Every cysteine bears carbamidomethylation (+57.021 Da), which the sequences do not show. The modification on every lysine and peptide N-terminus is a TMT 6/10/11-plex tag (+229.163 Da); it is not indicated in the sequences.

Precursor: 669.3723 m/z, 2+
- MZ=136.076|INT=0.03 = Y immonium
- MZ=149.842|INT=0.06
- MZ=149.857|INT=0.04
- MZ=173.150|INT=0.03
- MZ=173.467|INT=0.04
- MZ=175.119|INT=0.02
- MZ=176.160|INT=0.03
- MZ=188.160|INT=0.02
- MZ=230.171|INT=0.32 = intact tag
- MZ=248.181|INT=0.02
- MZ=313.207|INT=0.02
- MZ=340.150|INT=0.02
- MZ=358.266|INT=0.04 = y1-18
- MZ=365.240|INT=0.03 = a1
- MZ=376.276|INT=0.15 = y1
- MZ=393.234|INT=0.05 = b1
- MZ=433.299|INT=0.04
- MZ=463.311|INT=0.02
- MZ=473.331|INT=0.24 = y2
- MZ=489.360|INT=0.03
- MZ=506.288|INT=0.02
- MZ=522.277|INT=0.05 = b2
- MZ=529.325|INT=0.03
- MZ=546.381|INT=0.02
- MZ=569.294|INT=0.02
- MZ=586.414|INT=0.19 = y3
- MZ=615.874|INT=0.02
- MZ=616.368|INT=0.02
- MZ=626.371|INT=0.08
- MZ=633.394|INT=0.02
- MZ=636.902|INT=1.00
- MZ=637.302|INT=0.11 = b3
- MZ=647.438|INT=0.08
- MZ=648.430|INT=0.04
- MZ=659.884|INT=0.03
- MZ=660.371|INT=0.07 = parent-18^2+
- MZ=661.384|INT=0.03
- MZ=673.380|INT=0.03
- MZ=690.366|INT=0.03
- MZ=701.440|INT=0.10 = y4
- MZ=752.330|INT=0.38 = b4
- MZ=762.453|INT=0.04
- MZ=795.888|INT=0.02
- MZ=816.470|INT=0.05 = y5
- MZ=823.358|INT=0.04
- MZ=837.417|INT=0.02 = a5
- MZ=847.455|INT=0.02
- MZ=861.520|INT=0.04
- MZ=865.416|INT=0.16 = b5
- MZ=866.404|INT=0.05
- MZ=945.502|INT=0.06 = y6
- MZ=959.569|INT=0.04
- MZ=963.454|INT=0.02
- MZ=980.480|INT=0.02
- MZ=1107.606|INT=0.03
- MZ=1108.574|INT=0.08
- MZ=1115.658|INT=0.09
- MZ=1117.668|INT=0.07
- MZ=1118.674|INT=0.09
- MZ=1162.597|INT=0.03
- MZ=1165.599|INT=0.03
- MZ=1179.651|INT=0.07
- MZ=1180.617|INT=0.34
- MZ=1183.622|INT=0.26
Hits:
1. YEDDLPK (0.99)
Modified residues: only the fixed ones; Explained intensity: 39%; Bond coverage: 6 of 6; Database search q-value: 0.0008; Protein: Uncharacterized protein (CHLRE_11g467535v5, A8JF47); Taxon: Chlamydomonas reinhardtii

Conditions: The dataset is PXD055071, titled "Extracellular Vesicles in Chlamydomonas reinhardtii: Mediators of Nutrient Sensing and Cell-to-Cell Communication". The sample material stems from Chlamydomonas reinhardtii. Conditions of this sample: material: extracellular vesicles from culture medium. Enzyme: trypsin. Recorded with HCD fragmentation (instrument: Orbitrap Fusion).